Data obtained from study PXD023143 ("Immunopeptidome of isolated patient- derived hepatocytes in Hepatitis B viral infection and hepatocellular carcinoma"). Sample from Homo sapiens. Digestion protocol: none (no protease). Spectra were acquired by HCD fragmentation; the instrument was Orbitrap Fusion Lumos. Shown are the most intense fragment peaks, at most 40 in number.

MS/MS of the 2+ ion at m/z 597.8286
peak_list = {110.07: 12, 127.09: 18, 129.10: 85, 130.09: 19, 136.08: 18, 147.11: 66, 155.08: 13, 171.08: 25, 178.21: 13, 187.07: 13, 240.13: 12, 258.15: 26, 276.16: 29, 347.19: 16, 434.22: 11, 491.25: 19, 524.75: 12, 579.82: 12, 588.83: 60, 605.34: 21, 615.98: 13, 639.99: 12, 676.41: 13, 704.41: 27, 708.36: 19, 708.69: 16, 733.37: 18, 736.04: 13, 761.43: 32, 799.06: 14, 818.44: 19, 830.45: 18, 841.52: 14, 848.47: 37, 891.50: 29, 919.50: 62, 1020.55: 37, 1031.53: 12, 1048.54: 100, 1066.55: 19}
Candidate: RVFTTVGSAEK (high)
Modified residues: none
Theoretical neutral mass: 1193.6404 Da
Precursor mass error: +1.8 ppm
Explained intensity: 69%
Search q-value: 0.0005
Protein match: Fatty acid synthase (FASN, P49327)
Fragment assignments:
  1048.54 b10
  129.10 y1-18
  147.11 y1
  919.50 b9
  588.83 prec-18^2
  1020.55 a10
  848.47 b8
  761.43 b7
  891.50 a9
  276.16 y2
  704.41 b6
  258.15 y2-18
  605.34 b5
  130.09 y1-17
  491.25 y5
  830.45 b8-18
  347.19 y3
  676.41 a6
  434.22 y4